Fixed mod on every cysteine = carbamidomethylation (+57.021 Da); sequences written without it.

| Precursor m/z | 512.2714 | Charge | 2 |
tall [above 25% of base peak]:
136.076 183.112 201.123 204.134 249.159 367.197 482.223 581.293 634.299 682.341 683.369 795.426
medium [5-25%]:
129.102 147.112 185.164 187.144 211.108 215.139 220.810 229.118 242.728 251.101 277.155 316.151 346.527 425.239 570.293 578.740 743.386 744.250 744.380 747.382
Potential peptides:
1. EVITVDYGK, very strong, 99%
Formula: C46H74N10O16
Precursor mass error: -0.2 ppm
Share of listed intensity explained: 68%
Backbone bonds with an ion: 7 of 8
Observed mass: 1022.528 Da
Order taken from the database: E1-V2
Peaks accounted for:
* 129.102 = y(1)-H2O
* 136.076 = immonium Y
* 147.112 = y(1)
* 187.144 = int(IT-CO)
* 201.123 = a(2)
* 204.134 = y(2)
* 211.108 = b(2)-H2O
* 215.139 = int(IT)
* 229.118 = b(2)
* 316.151 = int(TVD)
* 367.197 = y(3)
* 425.239 = b(4)-H2O
* 482.223 = y(4)
* 581.293 = y(5)
* 682.341 = y(6)
* 795.426 = y(7)

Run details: Enzyme: trypsin. Fragmentation by HCD; spectra measured on Q Exactive HF.